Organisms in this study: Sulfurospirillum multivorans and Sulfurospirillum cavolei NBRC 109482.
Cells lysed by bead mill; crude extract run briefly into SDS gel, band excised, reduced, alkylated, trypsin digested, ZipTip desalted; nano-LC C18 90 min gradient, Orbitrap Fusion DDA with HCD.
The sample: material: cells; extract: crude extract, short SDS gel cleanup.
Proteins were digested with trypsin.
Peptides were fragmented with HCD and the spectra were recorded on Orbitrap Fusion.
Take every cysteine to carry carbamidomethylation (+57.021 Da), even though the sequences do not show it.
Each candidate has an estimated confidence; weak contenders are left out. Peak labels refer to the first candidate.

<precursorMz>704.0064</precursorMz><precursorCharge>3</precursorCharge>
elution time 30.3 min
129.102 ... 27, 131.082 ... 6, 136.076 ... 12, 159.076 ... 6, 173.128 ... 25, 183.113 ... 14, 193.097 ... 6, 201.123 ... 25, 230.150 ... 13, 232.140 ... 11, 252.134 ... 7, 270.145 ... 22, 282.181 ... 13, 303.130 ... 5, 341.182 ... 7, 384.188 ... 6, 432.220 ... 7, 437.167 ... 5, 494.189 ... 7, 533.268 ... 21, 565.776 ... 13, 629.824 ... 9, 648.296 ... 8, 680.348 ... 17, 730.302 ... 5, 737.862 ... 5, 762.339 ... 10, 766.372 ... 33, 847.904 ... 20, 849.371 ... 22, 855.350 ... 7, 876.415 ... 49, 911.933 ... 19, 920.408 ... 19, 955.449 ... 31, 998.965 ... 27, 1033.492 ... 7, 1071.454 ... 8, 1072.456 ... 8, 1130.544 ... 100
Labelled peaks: 232.140 y2 +GR; 432.220 y4 +AE; 533.268 y5 +T; 648.296 y6 +D; 762.339 y7 +N; 849.371 y8 +S; 920.408 y9 +A; 1033.492 y10 +L; 1130.544 y11 +P; 565.776 y11++; 629.824 y12++ +K; 680.348 y13++ +T; 737.862 y14++ +D; 766.372 y15++ +G; 847.904 y16++ +Y; 876.415 y17++ +G; 911.933 y18++ +A; 955.449 y19++ +S; 998.965 y20++ +S; 201.123 b2 +LS; 183.113 b2-H2O; 270.145 b3-H2O; 341.182 b4-H2O; 173.128 a2; 131.082 internal SA-CO; 159.076 internal SA; 230.150 internal TK; 282.181 internal PLA; 303.130 internal SSAG; 437.167 internal YGDT; 136.076 Y immonium
Suggested sequence: LSSAGYGDTKPLASNDTAEGR
Confidence: confident, 99%
Mass error: -0.0 ppm | Backbone bonds with an ion: 18 of 20 | Protein: Flagellar motor rotation protein MotB (motB, A0AA86AMQ5) | Observed mass: 2108.997 Da | Order not shown by the fragments: A18-E19, G20-R21